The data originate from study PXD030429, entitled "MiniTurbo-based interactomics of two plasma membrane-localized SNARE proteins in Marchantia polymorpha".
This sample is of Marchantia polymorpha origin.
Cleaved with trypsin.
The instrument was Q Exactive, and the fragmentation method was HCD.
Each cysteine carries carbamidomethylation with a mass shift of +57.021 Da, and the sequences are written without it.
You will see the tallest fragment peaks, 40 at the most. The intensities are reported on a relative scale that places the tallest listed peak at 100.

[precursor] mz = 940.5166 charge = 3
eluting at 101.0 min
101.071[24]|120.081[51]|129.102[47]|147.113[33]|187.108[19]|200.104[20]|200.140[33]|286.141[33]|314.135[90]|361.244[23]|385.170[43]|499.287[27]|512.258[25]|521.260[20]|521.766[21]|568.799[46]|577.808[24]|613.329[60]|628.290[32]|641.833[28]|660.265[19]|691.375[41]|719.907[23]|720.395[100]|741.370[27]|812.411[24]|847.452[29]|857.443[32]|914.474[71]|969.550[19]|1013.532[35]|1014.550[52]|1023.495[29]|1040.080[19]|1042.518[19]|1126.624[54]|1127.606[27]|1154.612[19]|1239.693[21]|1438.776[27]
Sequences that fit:
#1 [Acetyl]-GDVAKDLAAGTLAGVAQLLVGHPFDTIK: confident, 99%
Mods: acetylation on the N-terminus; Chemical formula: C127H207N33O39; Mass error: +1.8 ppm; Matched intensity: 85%; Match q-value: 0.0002; Residues whose order the peaks leave open: G1-V3, K5-D6, A9-T11, A16-Q17, P23-D25, T26-I27
Assigned peaks: {"immonium Q": 101.071, "immonium F": 120.081, "y(1)-H2O": 129.102, "y(1)": 147.113, "int(AQ)": 200.104, "int(AK)": 200.140, "a(3)": 286.141, "b(3)": 314.135, "y(3)": 361.244, "b(4)": 385.170, "b(11)-H2O++": 512.258, "b(11)++": 521.260, "b(11)++ M+1": 521.766, "b(12)-H2O++": 568.799, "b(12)++": 577.808, "b(13)++": 613.329, "b(6)": 628.290, "b(14)++": 641.833, "b(15)++": 691.375, "y(13)++": 719.907, "y(6)": 720.395, "b(7)": 741.370, "b(8)": 812.411, "b(18)++": 847.452, "y(7)": 857.443, "y(8)": 914.474, "y(9)": 1013.532, "b(11)-H2O": 1023.495, "y(21)++": 1040.080, "y(10)": 1126.624, "b(12)": 1154.612, "y(11)": 1239.693}